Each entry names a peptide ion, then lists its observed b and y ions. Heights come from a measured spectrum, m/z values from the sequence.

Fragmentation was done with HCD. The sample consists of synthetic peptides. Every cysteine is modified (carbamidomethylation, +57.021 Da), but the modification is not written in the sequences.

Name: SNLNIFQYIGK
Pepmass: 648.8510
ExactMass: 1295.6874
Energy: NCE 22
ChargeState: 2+
[147.1128, 4] y1
[202.0822, 63] b2
[204.1343, 51] y2
[315.1663, 27] b3
[317.2183, 15] y3
[429.2092, 21] b4
[480.2816, 19] y4
[542.2933, 30] b5
[548.3135, 21] y9^2
[605.3350, 3] y10^2
[608.3402, 18] y5
[689.3617, 5] b6
[755.4086, 100] y6
[817.4203, 4] b7
[868.4927, 30] y7
[980.4836, 6] b8
[982.5356, 63] y8
[1093.5676, 13] b9
[1095.6198, 27] y9
//

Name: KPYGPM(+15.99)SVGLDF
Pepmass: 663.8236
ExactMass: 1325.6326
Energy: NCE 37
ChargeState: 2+
[166.0863, 100] y1
[226.1550, 19] b2
[281.1132, 77] y2
[345.6676, 4] b6^2
[389.2183, 15] b3
[394.1973, 1] y3
[446.2398, 21] b4
[451.2187, 2] y4
[467.2286, 2] b9^2
[543.2925, 3] b5
[690.3279, 16] b6
[777.3600, 26] b7
[876.4284, 13] b8
[933.4499, 35] b9
[1046.5339, 7] b10
[1161.5609, 8] b11
//

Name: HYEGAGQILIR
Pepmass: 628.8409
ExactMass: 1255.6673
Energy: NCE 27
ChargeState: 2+
[175.1190, 11] y1
[288.2030, 5] y2
[301.1295, 100] b2
[401.2871, 4] y3
[428.7010, 1] b8^2
[430.1721, 12] b3
[487.1936, 2] b4
[514.3712, 3] y4
[558.2307, 5] b5
[560.3115, 5] y10^2
[642.4297, 1] y5
[699.4512, 9] y6
[743.3107, 2] b7
[770.4883, 3] y7
[827.5098, 27] y8
[856.3948, 2] b8
[956.5524, 65] y9
[969.4789, 2] b9
[1082.5629, 2] b10
[1119.6157, 35] y10
//

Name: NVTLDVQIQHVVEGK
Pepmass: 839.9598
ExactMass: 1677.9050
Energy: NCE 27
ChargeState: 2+
[147.1128, 10] y1
[204.1343, 44] y2
[214.1186, 71] b2
[315.1663, 43] b3
[333.1768, 37] y3
[428.2504, 8] b4
[432.2453, 38] y4
[531.3137, 18] y5
[543.2773, 29] b5
[568.8248, 5] y10^2
[624.3408, 5] b11^2
[626.3383, 15] y11^2
[642.3457, 19] b6
[668.3726, 33] y6
[682.8802, 21] y12^2
[733.4041, 100] y13^2
[770.4043, 12] b7
[782.9383, 12] y14^2
[796.4312, 43] y7
[883.4883, 14] b8
[909.5153, 42] y8
[1011.5469, 3] b9
[1037.5739, 55] y9
[1136.6422, 44] y10
[1148.6058, 12] b10
[1247.6743, 24] b11
[1251.6692, 69] y11
[1346.7427, 23] b12
[1364.7533, 41] y12
[1465.8009, 47] y13
[1475.7853, 21] b13
//

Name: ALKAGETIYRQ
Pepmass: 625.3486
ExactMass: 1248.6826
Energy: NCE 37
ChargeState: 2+
[147.0764, 10] y1
[185.1284, 5] b2
[303.1775, 3] y2
[313.2234, 2] b3
[384.2605, 12] b4
[466.2408, 5] y3
[533.2880, 16] y9^2
[570.3246, 1] b6
[579.3250, 6] y4
[589.8300, 2] y10^2
[680.3726, 19] y5
[809.4152, 14] y6
[866.4366, 64] y7
[937.4738, 100] y8
[1065.5687, 24] y9
//